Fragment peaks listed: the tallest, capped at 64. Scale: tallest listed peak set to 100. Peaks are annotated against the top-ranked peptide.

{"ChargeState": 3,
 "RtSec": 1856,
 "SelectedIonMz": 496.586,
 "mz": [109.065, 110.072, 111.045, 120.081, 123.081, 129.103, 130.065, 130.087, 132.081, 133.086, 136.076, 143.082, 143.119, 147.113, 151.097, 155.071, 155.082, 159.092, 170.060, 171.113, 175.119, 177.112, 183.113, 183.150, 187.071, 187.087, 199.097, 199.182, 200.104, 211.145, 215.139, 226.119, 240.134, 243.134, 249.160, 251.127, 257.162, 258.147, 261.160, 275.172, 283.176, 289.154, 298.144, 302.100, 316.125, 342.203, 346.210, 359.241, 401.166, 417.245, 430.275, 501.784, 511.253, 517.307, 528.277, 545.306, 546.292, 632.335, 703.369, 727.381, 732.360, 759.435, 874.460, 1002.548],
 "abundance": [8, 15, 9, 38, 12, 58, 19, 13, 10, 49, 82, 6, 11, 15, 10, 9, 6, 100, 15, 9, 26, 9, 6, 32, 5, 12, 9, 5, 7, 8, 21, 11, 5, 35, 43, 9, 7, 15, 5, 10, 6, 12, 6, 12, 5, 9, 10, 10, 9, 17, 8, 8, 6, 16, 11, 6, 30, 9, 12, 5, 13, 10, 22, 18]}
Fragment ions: 147.113 [y1]; 275.172 [y2]; 346.210 [y3]; 417.245 [y4]; 546.292 [y5]; 243.134 [b2]; 342.203 [b3]; 129.103 [y1-H2O]; 130.087 [y1-NH3]; 257.162 [y2-H2O]; 258.147 [y2-NH3]; 528.277 [y5-H2O]; 215.139 [a2]; 302.100 [int(ADD)]; 401.166 [int(VADD)]; 159.092 [Imm-W]
Call: LEVADDLWEAAQK (99%)
Modified residues: none; Calculated monoisotopic mass: 1486.7304 Da; Share of listed intensity explained: 36%; Protein match: Succinate--CoA ligase [ADP-forming] subunit beta (sucC, A0A0K2G945); Neutral mass: 1486.736 Da
Probably co-isolated: LYPLKDLESALAR, charge 3, m/z 496.95; its peaks: 175.119 [y1]; 359.241 [y3]; 430.275 [y4]; 517.307 [y5]; 759.435 [y7]; 874.460 [y8]

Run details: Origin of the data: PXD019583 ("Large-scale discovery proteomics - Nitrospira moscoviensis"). This one is from Nitrospira moscoviensis. Digestion protease: trypsin. Acquisition instrument: Q Exactive.